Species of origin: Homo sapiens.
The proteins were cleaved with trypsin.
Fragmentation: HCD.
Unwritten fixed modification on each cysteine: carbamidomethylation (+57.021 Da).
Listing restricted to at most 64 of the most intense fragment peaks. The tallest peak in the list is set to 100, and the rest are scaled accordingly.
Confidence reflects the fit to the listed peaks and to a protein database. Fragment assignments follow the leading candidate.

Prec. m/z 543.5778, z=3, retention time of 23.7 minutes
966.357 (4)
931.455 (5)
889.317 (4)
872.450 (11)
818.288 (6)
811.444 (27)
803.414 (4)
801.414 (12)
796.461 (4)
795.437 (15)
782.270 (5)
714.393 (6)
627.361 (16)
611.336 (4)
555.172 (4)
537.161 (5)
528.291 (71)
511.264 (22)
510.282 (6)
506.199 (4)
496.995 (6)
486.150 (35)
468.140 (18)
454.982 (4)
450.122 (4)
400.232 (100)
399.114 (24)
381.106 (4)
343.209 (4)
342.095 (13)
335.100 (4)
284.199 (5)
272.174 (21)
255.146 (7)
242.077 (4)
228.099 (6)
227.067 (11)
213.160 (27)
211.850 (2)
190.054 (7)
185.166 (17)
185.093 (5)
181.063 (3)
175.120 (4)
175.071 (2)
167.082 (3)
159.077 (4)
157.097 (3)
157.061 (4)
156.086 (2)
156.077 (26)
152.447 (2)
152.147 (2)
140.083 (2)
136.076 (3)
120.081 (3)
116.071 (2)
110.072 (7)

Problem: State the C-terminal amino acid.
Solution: Arginine [R].

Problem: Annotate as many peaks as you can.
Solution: [(175.120, "y1 +R"), (272.174, "y2 +P"), (343.209, "y3 +A"), (400.232, "y4 +G"), (528.291, "y5 +Q"), (627.361, "y6 +V"), (714.393, "y7 +S"), (811.444, "y8 +P"), (227.067, "b2 +[Gln->pyro-Glu]-QD"), (342.095, "b3 +D"), (399.114, "b4 +G"), (486.150, "b5 +S"), (818.288, "b9"), (255.146, "y2-NH3"), (511.264, "y5-NH3"), (381.106, "b4-H2O"), (468.140, "b5-H2O"), (555.172, "b6-H2O"), (157.061, "int(SS-H2O)"), (157.097, "int(SP-CO)"), (159.077, "int(SA)"), (167.082, "int(SP-H2O)"), (175.071, "int(SS)"), (185.093, "int(SP)")]

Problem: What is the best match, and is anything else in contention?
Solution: [Gln->pyro-Glu]-QDDGSSSASPSVQGAPR
Conf.: 99%

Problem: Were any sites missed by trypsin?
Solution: There are none.

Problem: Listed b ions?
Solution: b2, b3, b4, b5 and b9.